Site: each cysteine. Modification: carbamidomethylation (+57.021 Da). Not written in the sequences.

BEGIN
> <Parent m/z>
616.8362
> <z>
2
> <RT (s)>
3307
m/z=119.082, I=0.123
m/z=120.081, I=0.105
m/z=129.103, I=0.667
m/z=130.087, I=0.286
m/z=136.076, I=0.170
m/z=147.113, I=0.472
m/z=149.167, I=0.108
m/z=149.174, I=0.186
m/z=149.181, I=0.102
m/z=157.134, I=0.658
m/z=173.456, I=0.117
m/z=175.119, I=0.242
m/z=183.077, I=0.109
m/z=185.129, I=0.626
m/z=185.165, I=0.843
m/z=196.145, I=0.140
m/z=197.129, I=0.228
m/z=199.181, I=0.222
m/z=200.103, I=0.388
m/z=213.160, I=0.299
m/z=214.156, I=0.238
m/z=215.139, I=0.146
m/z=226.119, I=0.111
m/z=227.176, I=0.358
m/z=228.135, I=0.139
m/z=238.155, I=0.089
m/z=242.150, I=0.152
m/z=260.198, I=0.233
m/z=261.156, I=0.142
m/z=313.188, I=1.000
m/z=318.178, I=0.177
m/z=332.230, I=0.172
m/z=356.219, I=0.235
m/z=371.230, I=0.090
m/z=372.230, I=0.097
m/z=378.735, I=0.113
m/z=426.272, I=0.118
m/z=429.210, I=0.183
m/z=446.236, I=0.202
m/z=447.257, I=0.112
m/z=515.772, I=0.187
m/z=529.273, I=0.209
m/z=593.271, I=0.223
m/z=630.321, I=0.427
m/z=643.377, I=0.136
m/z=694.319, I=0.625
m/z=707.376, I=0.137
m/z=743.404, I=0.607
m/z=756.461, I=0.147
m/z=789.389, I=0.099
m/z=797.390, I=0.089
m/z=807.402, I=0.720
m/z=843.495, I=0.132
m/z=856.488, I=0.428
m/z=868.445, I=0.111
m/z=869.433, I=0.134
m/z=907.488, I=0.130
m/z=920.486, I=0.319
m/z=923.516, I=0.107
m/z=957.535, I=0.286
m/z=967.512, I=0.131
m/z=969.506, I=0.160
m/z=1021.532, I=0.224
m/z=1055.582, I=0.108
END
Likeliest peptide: IAQIITM(+15.99)QGNK
Posterior probability: 0.50
Other contenders: IAQILTM(+15.99)QGNK, 0.50
Precursor neutral mass: 1231.658 Da
Explained peaks (top candidate): 129.103 = y1-H2O, 130.087 = y1-NH3, 147.113 = y1, 157.134 = a2, 185.129 = b2, 261.156 = y2, 313.188 = b3, 318.178 = y3, 426.272 = b4, 429.210 = y4-NH3, 446.236 = y4, 515.772 = y9-H2O++, 529.273 = y5-CH4SO, 593.271 = y5, 630.321 = y6-CH4SO, 694.319 = y6, 743.404 = y7-CH4SO, 789.389 = y7-H2O, 807.402 = y7, 856.488 = y8-CH4SO, 920.486 = y8, 1055.582 = y10-CH4SO
Probable co-eluting peptide: VINSIM(+15.99)LDGKK, 2+, precursor 617.35. Ions: 213.160 = b2, 332.230 = y3, 447.257 = y4, 707.376 = y6, 907.488 = y8, 1021.532 = y9

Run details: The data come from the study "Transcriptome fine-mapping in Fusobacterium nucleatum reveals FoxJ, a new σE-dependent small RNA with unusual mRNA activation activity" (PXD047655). The sample derives from Fusobacterium nucleatum subsp. nucleatum ATCC 23726. Recorded for this sample: strain: ATCC 23726; material: cells; genome: NZ_CP028109.1. Proteolysis was carried out with trypsin. Spectra were recorded on Orbitrap Fusion using HCD fragmentation.